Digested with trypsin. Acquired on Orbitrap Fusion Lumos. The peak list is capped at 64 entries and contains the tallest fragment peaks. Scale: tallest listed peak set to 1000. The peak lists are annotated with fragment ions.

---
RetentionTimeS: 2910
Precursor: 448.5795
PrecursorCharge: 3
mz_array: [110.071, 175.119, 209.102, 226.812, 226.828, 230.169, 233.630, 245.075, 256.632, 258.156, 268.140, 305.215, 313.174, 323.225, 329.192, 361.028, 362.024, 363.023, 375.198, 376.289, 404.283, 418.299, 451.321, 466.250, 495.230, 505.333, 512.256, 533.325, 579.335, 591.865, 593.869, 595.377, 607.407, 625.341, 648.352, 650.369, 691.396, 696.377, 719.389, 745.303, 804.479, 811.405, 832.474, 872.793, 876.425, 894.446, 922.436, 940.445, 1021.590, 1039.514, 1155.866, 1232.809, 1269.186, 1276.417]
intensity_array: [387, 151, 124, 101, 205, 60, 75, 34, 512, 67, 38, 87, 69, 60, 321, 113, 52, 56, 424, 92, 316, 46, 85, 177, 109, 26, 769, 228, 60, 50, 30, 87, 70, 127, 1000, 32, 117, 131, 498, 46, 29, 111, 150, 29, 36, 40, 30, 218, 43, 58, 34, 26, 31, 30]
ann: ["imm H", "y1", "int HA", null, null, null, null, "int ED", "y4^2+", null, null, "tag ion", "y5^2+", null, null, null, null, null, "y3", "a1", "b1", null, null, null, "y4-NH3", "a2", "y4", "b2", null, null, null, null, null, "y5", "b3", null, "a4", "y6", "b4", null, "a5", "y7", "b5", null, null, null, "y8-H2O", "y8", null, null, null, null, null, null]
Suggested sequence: [+304.2071]-VEDALHAT[+27.9949]R
How sure: strong, 85%
Modified residues: a TMTpro tag on the N-terminus and formylation on T8
Monoisotopic mass: 1342.7166 Da
Explained intensity: 73%
Backbone bonds with an ion: 7 of 8
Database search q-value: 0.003
Order not shown by the fragments: A7-T8